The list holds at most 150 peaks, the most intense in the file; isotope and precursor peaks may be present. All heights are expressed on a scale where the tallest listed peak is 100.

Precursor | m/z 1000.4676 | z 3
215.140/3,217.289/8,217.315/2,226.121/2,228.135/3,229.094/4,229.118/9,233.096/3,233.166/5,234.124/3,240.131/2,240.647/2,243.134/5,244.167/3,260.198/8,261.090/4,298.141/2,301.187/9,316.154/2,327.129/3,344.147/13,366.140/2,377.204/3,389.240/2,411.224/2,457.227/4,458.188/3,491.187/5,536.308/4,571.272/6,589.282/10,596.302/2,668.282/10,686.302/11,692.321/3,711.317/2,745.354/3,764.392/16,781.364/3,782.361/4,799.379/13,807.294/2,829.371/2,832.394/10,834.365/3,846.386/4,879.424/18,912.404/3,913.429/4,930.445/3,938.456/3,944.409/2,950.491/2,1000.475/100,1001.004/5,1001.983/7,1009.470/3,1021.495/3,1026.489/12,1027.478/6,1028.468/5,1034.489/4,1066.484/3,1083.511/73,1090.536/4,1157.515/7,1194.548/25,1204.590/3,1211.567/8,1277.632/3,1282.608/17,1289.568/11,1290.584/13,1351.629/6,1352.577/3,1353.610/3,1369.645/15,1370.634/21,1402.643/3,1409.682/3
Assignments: y2 (260.198), y3 (389.240), y4 (536.308), y6 (764.392), y7 (879.424), y8 (1026.489), y9 (1083.511), y10 (1211.567), y11 (1282.608), y12 (1369.645), b2 (229.118), b3 (344.147), b4 (457.227), b5 (571.272), b6 (686.302), b7 (799.379), b8 (913.429), b9 (1027.478), b11 (1289.568), b12 (1402.643), y9-NH3 (1066.484), y10-NH3 (1194.548), y12-H2O (1351.629), b6-H2O (668.282), b7-H2O (781.364), b7-NH3 (782.361), b9-H2O (1009.470), b10-NH3 (1157.515), a3 (316.154), p 3+ (1000.475), int IE-CO (215.140), int LN (228.135), int NN (229.094), int IE (243.134), int DDLN (458.188), int NNFD (491.187)
Proposed peptide: LDDLNDINNFDIEVSAQGFDNNFEIK
How sure: 99%
Not ruled out: -
Modifications: none | Molecular formula: C131H195N33O48 | Calculated mass: 2998.3832 Da | Precursor mass error: -0.8 ppm | Matched intensity: 70% | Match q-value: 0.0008 | From protein: Inter-alpha-trypsin inhibitor heavy chain H3 (itih3a.1, A0A8M1N625) | Location: 479-504 | Organism: Danio rerio | Observed mass: 2998.381 Da | Residues the ladder does not order: L1-D2, F10-D11, E13-V14, I25-K26

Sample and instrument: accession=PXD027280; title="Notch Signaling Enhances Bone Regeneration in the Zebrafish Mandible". Species of origin: Danio rerio. Conditions of this sample: material: regenerating mandible tissue. Digestion of the proteins employed trypsin. MS instrument: Q Exactive HF. Charge deconvolution was applied to those fragments whose charge was readable.